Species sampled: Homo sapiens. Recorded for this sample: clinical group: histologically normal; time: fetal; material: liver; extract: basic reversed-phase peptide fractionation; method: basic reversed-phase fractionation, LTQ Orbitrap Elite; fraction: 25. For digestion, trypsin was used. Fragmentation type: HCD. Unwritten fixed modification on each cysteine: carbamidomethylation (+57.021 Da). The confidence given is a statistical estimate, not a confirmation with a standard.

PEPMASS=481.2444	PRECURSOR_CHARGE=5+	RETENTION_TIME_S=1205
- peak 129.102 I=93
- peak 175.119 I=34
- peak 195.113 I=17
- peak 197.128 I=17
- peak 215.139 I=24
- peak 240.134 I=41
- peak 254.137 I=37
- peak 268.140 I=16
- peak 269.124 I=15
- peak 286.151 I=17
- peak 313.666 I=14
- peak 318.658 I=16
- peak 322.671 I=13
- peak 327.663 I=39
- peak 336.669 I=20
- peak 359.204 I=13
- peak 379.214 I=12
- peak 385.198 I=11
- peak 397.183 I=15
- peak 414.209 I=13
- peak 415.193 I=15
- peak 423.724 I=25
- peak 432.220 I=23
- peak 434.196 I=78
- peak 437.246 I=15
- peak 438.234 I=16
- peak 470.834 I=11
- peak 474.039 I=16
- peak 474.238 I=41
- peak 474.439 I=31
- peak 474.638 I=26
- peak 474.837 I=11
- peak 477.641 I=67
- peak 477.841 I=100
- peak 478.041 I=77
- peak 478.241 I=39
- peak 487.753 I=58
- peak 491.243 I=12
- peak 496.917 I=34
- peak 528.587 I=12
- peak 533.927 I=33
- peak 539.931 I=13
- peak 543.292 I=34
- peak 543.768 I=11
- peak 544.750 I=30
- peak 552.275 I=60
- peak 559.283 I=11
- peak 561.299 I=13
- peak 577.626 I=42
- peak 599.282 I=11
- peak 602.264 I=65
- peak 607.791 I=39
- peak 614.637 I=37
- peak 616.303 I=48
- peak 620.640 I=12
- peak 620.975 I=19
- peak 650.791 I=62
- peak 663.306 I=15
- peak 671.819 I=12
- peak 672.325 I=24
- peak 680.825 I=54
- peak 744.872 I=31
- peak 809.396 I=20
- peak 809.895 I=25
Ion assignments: prec-NH3 5+ = 477.841; prec-NH3 5+ M+1 = 478.041; prec-H2O 5+ = 477.641; y8 2+ = 552.275; y7 2+ = 487.753; y10 2+ = 680.825; y9 2+ = 616.303; y13 3+ = 577.626; prec-NH3 5+ M+2 = 478.241; y9-NH3 2+ = 607.791; b5-H2O 2+ = 327.663; b14 3+ = 614.637; y11 3+ = 496.917; y1 = 175.119; b4 = 543.292; y11 2+ = 744.872; y6 2+ = 423.724; y12 2+ M+1 = 809.895; b5 = 672.325; y12 2+ = 809.396; b5 2+ = 336.669; y14 3+ M+1 = 620.975; b2 = 286.151; b2-H2O = 268.140; b2-NH3 = 269.124; b3-H2O = 397.183; b3 = 415.193; y5 2+ = 359.204; QER internal = 414.209; y12 3+ = 539.931; y4 = 561.299; y14 3+ = 620.640; y10-H2O 2+ = 671.819
Peptide: EREKELEKEQEQEREKER
Chance of being right: 0.99
Next best: nothing close
Modifications: none
Calculated monoisotopic mass: 2401.1833 Da
Matched intensity: 57%